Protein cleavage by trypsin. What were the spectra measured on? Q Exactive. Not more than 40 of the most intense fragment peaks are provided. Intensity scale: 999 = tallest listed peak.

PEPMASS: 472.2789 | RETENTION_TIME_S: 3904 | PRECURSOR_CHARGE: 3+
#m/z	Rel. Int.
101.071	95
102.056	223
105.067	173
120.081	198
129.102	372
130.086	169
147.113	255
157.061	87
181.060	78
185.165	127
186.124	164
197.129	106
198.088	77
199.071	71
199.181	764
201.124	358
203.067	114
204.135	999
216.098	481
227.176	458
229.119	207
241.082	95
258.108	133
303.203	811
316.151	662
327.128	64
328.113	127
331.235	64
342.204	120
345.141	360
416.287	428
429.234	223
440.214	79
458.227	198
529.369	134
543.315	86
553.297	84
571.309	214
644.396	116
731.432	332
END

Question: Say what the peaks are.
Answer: 147.113 y1+ +K | 204.135 y2+ +G | 303.203 y3+ +V | 416.287 y4+ +I | 529.369 y5+ +I | 644.396 y6+ +D | 731.432 y7+ +S | 227.176 b2+ +LL | 571.309 b5+ +SQE | 129.102 y1-H2O+ | 130.086 y1-NH3+ | 186.124 y2-H2O+ | 553.297 b5-H2O+ | 199.181 a2+ | 543.315 a5+ | 198.088 internal-SQ-H2O | 201.124 internal-LS | 203.067 internal-SD | 216.098 internal-SQ | 229.119 internal-DI | 258.108 internal-QE | 316.151 internal-ISD | 327.128 internal-SQE-H2O | 342.204 internal-DII | 345.141 internal-SQE | 429.234 internal-ISDI | 458.227 internal-LSQE | 101.071 immonium Q | 102.056 immonium E

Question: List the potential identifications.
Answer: LLSQEISDIIVGK (firm)

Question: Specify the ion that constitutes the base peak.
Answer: For m/z 204.135, the assignment is y2+: the last 2 residues (GK), charge 1+.